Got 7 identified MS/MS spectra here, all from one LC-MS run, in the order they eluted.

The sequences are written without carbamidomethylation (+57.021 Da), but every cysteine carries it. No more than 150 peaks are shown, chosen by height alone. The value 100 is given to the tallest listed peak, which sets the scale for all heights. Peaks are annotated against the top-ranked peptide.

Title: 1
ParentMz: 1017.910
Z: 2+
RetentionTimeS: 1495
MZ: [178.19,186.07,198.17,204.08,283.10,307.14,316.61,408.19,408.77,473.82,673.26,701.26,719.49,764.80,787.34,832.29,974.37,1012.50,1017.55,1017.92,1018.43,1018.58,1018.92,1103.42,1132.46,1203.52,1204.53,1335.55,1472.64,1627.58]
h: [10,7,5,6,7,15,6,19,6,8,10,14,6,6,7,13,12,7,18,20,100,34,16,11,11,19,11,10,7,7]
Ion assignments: precursor^2+ at 1017.92, y10 at 1203.52, y3 at 408.19, y2 at 307.14, b6 at 701.26, b7 at 832.29, b9 at 974.37, b10 at 1103.42, y10 iso1 at 1204.53, a6 at 673.26, b13^2+ at 764.80
Candidates:
- SDMETHMAAEHCQVTCK, probability 90%
PTMs: only the fixed ones; Theoretical neutral mass: 2033.8064 Da; Bond coverage: 7 of 16; Neutral mass: 2033.805 Da

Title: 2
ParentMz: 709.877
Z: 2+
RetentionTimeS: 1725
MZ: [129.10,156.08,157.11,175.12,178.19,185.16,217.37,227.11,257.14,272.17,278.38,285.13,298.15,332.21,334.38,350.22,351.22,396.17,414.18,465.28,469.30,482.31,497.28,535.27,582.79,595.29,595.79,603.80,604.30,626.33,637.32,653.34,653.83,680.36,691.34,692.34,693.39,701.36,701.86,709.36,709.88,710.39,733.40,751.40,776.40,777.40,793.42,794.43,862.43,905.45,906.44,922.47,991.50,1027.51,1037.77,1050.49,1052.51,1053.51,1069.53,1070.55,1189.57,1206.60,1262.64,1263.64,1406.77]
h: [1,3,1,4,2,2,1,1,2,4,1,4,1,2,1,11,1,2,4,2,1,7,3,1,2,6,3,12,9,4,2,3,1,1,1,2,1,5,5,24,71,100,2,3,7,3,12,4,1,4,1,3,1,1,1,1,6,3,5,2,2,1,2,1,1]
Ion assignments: precursor^2+ at 709.88, y6 at 793.42, y9^2+ at 603.80, b3 at 350.22, y9^2+ iso1 at 604.30, y6-NH3 at 776.40, y8-NH3 at 1052.51, y9-NH3^2+ at 595.29, precursor-NH3^2+ at 701.36, y8 at 1069.53, precursor-NH3^2+ iso1 at 701.86, b5 at 626.33, y2 at 272.17, internal-HF at 285.13, y7-NH3 at 905.45, internal-HFE at 414.18, y6 iso1 at 794.43, y1 at 175.12, y10^2+ at 653.34, y7 at 922.47, b4 at 497.28, y9-NH3^2+ iso1 at 595.79, y6-NH3 iso1 at 777.40, y8-NH3 iso1 at 1053.51, a2 at 185.16, internal-HFE-H2O at 396.17, y9-NH3 at 1189.57, b3-H2O at 332.21, internal-HF-CO at 257.14, a4 at 469.30, y9 at 1206.60, y10^2+ iso1 at 653.83, y7-NH3 iso1 at 906.44, b8 at 991.50, b3 iso1 at 351.22, y8^2+ at 535.27, y1-H2O at 157.11
Candidates:
- LVHFEPHMRPR, probability 99%
PTMs: none; Theoretical neutral mass: 1417.7401 Da; Bond coverage: 8 of 10; Neutral mass: 1417.739 Da

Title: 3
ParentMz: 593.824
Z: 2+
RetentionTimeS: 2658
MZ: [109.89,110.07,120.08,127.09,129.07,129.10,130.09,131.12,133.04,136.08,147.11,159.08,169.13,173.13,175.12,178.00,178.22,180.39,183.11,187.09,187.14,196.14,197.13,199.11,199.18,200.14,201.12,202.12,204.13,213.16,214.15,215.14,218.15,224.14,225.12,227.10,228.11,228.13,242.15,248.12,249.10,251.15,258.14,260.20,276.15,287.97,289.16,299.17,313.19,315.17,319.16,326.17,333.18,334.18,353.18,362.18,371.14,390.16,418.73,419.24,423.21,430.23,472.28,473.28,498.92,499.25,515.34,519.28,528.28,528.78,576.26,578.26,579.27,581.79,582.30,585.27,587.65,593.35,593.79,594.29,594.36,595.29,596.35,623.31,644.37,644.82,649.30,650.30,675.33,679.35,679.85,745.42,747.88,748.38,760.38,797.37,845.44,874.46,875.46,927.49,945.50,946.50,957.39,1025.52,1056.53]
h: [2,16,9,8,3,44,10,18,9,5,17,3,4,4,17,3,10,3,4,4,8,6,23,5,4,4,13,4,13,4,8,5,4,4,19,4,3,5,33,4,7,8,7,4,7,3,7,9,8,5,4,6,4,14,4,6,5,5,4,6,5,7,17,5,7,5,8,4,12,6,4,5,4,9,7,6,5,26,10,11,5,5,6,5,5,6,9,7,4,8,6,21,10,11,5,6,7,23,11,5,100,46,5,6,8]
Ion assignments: y8 at 945.50, y8 iso1 at 946.50, b2 at 242.15, y7 at 874.46, y6 at 745.42, b2-NH3 at 225.12, y1 at 175.12, y9-H2O^2+ at 528.28, y7 iso1 at 875.46, y9-NH3 at 1056.53, b3 at 313.19, a2 at 214.15, y2 at 289.16, y9-H2O^2+ iso1 at 528.78, y8-H2O at 927.49, y5 at 644.37, b2-H2O at 224.14
Candidates:
- LQAETELINR, probability 99%
PTMs: none; Theoretical neutral mass: 1185.6354 Da; Bond coverage: 6 of 9; Neutral mass: 1185.633 Da

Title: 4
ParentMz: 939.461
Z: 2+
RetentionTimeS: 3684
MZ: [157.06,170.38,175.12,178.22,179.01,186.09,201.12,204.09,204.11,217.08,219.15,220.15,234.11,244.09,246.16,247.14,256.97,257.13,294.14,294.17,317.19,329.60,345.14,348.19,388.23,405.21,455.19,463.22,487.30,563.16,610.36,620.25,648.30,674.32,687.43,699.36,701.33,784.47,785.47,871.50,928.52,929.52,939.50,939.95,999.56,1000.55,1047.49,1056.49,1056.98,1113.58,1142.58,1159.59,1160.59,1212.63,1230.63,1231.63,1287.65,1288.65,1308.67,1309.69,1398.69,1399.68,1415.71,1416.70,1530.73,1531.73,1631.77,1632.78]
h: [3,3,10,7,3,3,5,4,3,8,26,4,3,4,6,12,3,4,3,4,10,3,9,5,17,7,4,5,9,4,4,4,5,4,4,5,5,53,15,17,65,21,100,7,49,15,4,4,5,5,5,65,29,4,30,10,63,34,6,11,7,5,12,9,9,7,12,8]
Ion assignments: y12 at 1159.59, y10 at 928.52, y14 at 1287.65, y8 at 784.47, y11 at 999.56, y14 iso1 at 1288.65, y13 at 1230.63, y12 iso1 at 1160.59, a2 at 219.15, y10 iso1 at 929.52, y9 at 871.50, y4 at 388.23, y11 iso1 at 1000.55, y8 iso1 at 785.47, b2 at 247.14, y15 at 1415.71, y17 at 1631.77, y13 iso1 at 1231.63, y1 at 175.12, y3 at 317.19, internal-TDQ at 345.14, y16 at 1530.73, y15 iso1 at 1416.70, y5 at 487.30, y17 iso1 at 1632.78, internal-TD at 217.08, y16 iso1 at 1531.73, y2 at 246.16, b7-H2O at 701.33, b3 at 348.19, internal-VT at 201.12, b6 at 648.30, y15-H2O^2+ at 699.36, a2 iso1 at 220.15, internal-QGA at 257.13, y13-H2O at 1212.63, internal-DQ at 244.09, internal-QG at 186.09
Candidates:
- FVTDQGACAGSPSLVAAAR, probability 99%
PTMs: only the fixed ones; Theoretical neutral mass: 1876.9101 Da; Bond coverage: 15 of 18; Neutral mass: 1876.907 Da

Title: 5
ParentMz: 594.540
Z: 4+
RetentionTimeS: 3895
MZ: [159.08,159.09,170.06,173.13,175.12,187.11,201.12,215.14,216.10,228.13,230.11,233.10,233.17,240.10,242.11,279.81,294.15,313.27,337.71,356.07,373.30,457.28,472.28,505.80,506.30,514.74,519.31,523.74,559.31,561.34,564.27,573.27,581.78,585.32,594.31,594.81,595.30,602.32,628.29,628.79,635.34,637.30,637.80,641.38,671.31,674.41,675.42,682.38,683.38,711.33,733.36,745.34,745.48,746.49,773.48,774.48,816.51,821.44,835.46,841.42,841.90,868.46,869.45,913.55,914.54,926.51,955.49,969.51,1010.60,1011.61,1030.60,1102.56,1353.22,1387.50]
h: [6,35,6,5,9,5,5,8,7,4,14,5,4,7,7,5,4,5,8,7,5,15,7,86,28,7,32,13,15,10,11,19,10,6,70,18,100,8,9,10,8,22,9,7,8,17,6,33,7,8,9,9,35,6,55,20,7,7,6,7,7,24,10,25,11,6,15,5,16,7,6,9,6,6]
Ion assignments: imm(W) at 159.09, y6 at 682.38, y5 at 519.31, y7 at 868.46, b11^2+ at 637.30, b10^2+ at 573.27, y8 at 955.49, b9^2+ at 523.74, b10-H2O^2+ at 564.27, b11-NH3^2+ at 628.79, b11^2+ iso1 at 637.80, y9 at 1102.56, b11-H2O^2+ at 628.29, b13-H2O^2+ at 745.34, b9-H2O^2+ at 514.74, y6 iso1 at 683.38
Candidates:
- EDGKHHEVNVQFSWYGTTIK, probability 90%
PTMs: none; Theoretical neutral mass: 2374.1342 Da; Bond coverage: 7 of 19; Neutral mass: 2374.131 Da

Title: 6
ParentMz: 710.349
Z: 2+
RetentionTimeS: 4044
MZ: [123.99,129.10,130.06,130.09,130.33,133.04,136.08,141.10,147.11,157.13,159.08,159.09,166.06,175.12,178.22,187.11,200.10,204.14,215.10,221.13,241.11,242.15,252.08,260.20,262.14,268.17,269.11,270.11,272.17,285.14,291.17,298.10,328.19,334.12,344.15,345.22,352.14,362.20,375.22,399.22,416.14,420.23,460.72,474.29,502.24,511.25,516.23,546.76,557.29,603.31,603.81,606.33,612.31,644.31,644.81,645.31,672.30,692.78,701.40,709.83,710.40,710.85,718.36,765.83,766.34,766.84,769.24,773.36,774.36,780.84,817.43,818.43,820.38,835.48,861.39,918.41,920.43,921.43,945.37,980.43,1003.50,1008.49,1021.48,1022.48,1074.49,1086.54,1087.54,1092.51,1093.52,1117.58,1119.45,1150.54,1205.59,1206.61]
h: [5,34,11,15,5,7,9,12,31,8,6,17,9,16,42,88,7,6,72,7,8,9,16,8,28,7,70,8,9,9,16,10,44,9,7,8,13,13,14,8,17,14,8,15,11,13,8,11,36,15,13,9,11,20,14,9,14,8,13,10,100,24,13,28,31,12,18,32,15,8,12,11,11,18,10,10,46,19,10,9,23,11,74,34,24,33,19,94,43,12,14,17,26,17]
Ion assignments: y9 at 1092.51, a2 at 187.11, y8 at 1021.48, b2 at 215.10, y7 at 920.43, b3 at 328.19, y9 iso1 at 1093.52, y4 at 557.29, y1-H2O at 129.10, y8 iso1 at 1022.48, y6 at 773.36, y1 at 147.11, y10 at 1205.59, y9-H2O at 1074.49, y7 iso1 at 921.43, y1-NH3 at 130.09, y10^2+ at 603.31, y3 at 420.23, y5 at 672.30, y8^2+ at 511.25, y10^2+ iso1 at 603.81, y9^2+ at 546.76, y8-H2O^2+ at 502.24, internal-HC at 298.10, b4 at 399.22, y7^2+ at 460.72, y2 at 260.20, imm(C(cam)) at 133.04
Candidates:
- DVIATFTDHCIK, probability 99%
PTMs: only the fixed ones; Theoretical neutral mass: 1418.6864 Da; Bond coverage: 10 of 11; Neutral mass: 1418.683 Da
Probable second peptide in the scan: MHM(ox)WVEDVLDK (2+, m/z 709.82): y2 at 262.14, b2 at 269.11, y3 at 375.22, b3 at 416.14, y4 at 474.29, y6 at 718.36, y7 at 817.43, y9 at 1150.54

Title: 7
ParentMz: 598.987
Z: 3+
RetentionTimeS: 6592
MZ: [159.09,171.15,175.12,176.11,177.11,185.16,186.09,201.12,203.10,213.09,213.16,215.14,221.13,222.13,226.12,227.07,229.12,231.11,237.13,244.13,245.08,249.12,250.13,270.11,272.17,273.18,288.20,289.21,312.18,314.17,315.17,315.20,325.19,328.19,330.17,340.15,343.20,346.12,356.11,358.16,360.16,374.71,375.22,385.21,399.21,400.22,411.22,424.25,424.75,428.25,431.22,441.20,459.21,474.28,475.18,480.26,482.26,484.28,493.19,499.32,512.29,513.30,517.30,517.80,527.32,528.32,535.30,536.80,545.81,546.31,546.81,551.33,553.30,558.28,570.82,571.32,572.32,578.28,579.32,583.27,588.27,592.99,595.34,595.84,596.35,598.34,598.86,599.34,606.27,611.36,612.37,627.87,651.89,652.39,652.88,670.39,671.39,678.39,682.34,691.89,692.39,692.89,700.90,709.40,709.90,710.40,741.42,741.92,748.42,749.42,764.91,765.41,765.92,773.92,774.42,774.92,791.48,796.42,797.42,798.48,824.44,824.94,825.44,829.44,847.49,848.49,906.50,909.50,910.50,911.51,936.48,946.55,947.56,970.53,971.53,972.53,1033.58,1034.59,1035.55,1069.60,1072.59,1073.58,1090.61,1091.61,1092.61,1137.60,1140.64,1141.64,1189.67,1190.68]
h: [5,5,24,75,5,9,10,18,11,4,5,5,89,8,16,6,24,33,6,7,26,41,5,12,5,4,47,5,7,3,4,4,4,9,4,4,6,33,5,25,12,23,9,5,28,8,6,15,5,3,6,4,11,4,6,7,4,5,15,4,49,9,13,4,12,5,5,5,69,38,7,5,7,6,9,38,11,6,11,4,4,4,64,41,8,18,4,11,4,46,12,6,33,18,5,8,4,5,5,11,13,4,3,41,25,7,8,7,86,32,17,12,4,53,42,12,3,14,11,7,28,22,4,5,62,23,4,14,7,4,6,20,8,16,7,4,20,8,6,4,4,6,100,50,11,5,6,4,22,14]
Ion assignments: y10 at 1090.61, a2 at 221.13, y6 at 748.42, y10^2+ at 545.81, y11^2+ at 595.34, y7 at 847.49, y14^2+ at 773.92, y10 iso1 at 1091.61, y4 at 512.29, y5 at 611.36, y14^2+ iso1 at 774.42, y11^2+ iso1 at 595.84, b2 at 249.12, y13^2+ at 709.40, y10^2+ iso1 at 546.31, internal-TED at 346.12, y12^2+ at 651.89, b2-H2O at 231.11, y6 iso1 at 749.42, y3 at 399.21, y15^2+ at 824.44, internal-ED at 245.08, internal-EDL at 358.16, y13^2+ iso1 at 709.90, y1 at 175.12, internal-DL at 229.12, y6^2+ at 374.71, y7 iso1 at 848.49, y15^2+ iso1 at 824.94, y11 at 1189.67, y9 at 1033.58, y8 at 946.55, y12^2+ iso1 at 652.39, internal-LS at 201.12, y14-H2O^2+ at 764.91, internal-VGS-H2O at 226.12, b4 at 493.19, y7^2+ at 424.25, y11 iso1 at 1190.68, y9^2+ at 517.30, b3-H2O at 360.16, y14-H2O^2+ iso1 at 765.41, y5 iso1 at 612.37, y14^2+ iso2 at 774.92, internal-TEDL at 459.21, y10 iso2 at 1092.61, y4 iso1 at 513.30, internal-DLV at 328.19, internal-LV-CO at 185.16, y6^2+ iso1 at 375.22, a2 iso1 at 222.13, y3 iso1 at 400.22, y11^2+ iso2 at 596.35, y8 iso1 at 947.56, y9 iso1 at 1034.59, internal-VGS at 244.13, y13^2+ iso2 at 710.40, y10^2+ iso2 at 546.81, y2 at 312.18, y10-NH3 at 1073.58, internal-VGSV at 343.20, internal-VH at 237.13, b4-H2O at 475.18, internal-ED-H2O at 227.07, a5 at 578.28, y12^2+ iso2 at 652.88, internal-DLVG at 385.21, b2 iso1 at 250.13, internal-LV at 213.16, y10-H2O^2+ at 536.80, y7^2+ iso1 at 424.75, precursor-H2O^3+ at 592.99, y10-H2O at 1072.59, b5 at 606.27, b5-H2O at 588.27, y9^2+ iso1 at 517.80, y15^2+ iso2 at 825.44, internal-EDL-H2O at 340.15, y14-H2O^2+ iso2 at 765.92
Candidates:
- FTEDLVGSVVHVLSHR, probability 99%
PTMs: none; Theoretical neutral mass: 1793.9424 Da; Bond coverage: 15 of 15; Neutral mass: 1793.939 Da
Probable second peptide in the scan: AKDIVPGDIVEIAVGDKVPADIR (4+, m/z 598.34): y2 at 288.20, b3 at 315.17, b4 at 428.25, b5 at 527.32, y5 at 571.32, y6 at 670.39, b8 at 796.42, y7 at 798.48, b9 at 909.50, y9 at 970.53, y10 at 1069.60, y11 at 1140.64

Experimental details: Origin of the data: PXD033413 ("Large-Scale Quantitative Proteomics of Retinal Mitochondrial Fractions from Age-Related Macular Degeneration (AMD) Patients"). The sample comes from Homo sapiens. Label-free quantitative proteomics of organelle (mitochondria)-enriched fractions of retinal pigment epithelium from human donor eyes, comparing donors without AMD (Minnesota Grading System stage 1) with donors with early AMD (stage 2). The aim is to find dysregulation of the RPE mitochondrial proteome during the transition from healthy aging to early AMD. Sample details: material: retinal pigment epithelium, organelle-enriched fraction; clinical group: no AMD (Minnesota Grading System stage 1). The peptides come from proteins digested with trypsin. Mass spectrometer: Orbitrap Fusion Lumos.